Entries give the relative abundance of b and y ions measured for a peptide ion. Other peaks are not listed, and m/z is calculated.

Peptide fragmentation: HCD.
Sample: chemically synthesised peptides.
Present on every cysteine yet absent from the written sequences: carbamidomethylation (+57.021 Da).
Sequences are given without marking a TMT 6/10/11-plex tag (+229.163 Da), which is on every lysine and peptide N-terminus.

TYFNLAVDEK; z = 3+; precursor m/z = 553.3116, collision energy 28
376.276  35.0 y1
494.281  28.0 b2
505.318  44.0 y2
620.345  100.0 y3
641.350  16.0 b3
719.414  81.0 y4
755.393  17.0 b4
790.451  49.0 y5
868.477  8.0 b5
939.514  5.0 b6

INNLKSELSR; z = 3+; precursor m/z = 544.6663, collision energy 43
175.119  100.0 y1
262.151  15.0 y2
343.254  36.0 b1
375.235  41.0 y3
457.297  30.0 b2
474.787  3.0 y6^2
504.278  5.0 y4
521.345  22.0 b5^2
531.329  5.0 y7^2
564.861  14.0 b6^2
571.340  44.0 b3
588.351  5.0 y8^2
591.310  17.0 y5
629.382  29.0 b7^2
645.372  17.0 y9^2
684.424  13.0 b4
685.924  6.0 b8^2
729.440  19.0 b9^2
948.568  4.0 y6
1289.737  3.0 y9

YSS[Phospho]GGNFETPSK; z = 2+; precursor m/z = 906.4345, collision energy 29
376.276  32.0 y1
393.234  45.0 b1
463.308  6.0 y2
480.266  20.0 b2
560.361  100.0 y3
661.408  40.0 y4
710.321  2.0 y11^2
790.451  12.0 y5
937.519  10.0 y6
1022.418  3.0 b7
1051.562  2.0 y7
1108.584  6.0 y8
1151.461  4.0 b8
1165.605  16.0 y9

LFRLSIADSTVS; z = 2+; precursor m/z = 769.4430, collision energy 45
106.050  2.0 y1
205.118  6.0 y2
343.254  44.0 b1
480.316  10.0 b6^2
490.323  21.0 b2
515.834  15.0 b7^2
573.348  100.0 b8^2
616.864  9.0 b9^2
646.424  8.0 b3
759.508  4.0 b4
846.540  9.0 b5
959.624  3.0 b6
1030.661  4.0 b7
1145.688  25.0 b8
1232.720  4.0 b9

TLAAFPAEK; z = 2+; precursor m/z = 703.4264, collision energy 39
331.218  49.0 b1
337.208  2.0 y4^2
376.276  39.0 y1
444.302  39.0 b2
505.318  16.0 y2
515.339  62.0 b3
576.355  7.0 y3
586.376  76.0 b4
673.408  100.0 y4
733.445  41.0 b5
820.477  23.0 y5
830.497  1.0 b6
891.514  12.0 y6
901.534  3.0 b7
962.551  12.0 y7
1030.577  3.0 b8
1075.635  7.0 y8

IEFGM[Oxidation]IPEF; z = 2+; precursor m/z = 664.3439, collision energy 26
166.086  1.0 y1
295.129  3.0 y2
343.254  1.0 b1
392.182  58.0 y3
472.297  2.0 b2
505.266  3.0 y4
619.365  1.0 b3
676.387  7.0 b4
823.422  50.0 b5
936.506  100.0 b6
1162.602  2.0 b8

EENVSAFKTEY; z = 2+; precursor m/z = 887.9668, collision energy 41
359.213  47.0 b1
488.255  52.0 b2
602.298  100.0 b3
682.385  9.0 b8^2
701.367  41.0 b4
732.909  2.0 b9^2
769.429  17.0 y4
788.399  54.0 b5
797.430  5.0 b10^2
859.436  32.0 b6
916.498  12.0 y5
987.535  10.0 y6
1006.504  18.0 b7
1074.567  13.0 y7
1173.635  3.0 y8
1287.678  1.0 y9
1416.721  1.0 y10

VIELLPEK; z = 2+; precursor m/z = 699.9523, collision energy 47
329.239  99.0 b1
376.276  53.0 y1
442.323  38.0 b2
505.318  8.0 y2
571.365  100.0 b3
602.371  55.0 y3
684.449  27.0 b4
715.455  7.0 y4
797.533  5.0 b5

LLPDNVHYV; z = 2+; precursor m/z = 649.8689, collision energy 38
281.150  11.0 y2
343.254  24.0 b1
418.208  19.0 y3
456.338  66.0 b2
509.798  17.0 b7^2
591.329  2.0 b8^2
631.320  1.0 y5
668.418  38.0 b4
782.461  100.0 b5
843.400  2.0 y7
881.529  83.0 b6
1018.588  1.0 b7

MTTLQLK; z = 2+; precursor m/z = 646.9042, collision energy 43
361.211  89.0 b1
376.276  100.0 y1
462.258  52.0 b2
489.360  56.0 y2
563.306  68.0 b3
617.418  31.0 y3
676.390  41.0 b4
730.502  18.0 y4
804.449  49.0 b5
831.550  12.0 y5
917.533  11.0 b6
932.598  15.0 y6